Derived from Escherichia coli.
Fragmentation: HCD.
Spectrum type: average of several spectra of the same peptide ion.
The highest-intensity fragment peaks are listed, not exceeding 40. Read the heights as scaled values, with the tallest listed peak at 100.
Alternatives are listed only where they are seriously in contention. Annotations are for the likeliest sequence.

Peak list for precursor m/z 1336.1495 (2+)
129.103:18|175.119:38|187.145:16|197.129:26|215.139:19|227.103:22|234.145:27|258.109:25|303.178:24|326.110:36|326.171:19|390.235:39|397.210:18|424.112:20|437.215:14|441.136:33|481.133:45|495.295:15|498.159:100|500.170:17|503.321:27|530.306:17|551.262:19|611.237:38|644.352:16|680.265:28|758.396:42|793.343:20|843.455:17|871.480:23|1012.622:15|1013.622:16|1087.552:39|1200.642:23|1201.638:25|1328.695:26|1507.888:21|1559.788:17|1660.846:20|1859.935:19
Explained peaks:
175.119 y1
303.178 y2
530.306 y4
644.352 y5
758.396 y6
871.480 y7
1087.552 y9
1200.642 y10
1328.695 y12
500.170 b5
258.109 int EGA
1201.638 y10 M+1
Suggested sequence: [Formyl]-NANDGISLAQTTEGALSEINNNLQR
Confidence in the match: 60%
Competing matches: NANDGIS[Formyl]LAQTTEGALSEINNNLQR (15%); NANDGISLAQT[Formyl]TEGALSEINNNLQR (5%); NANDGISLAQTT[Formyl]EGALSEINNNLQR (5%)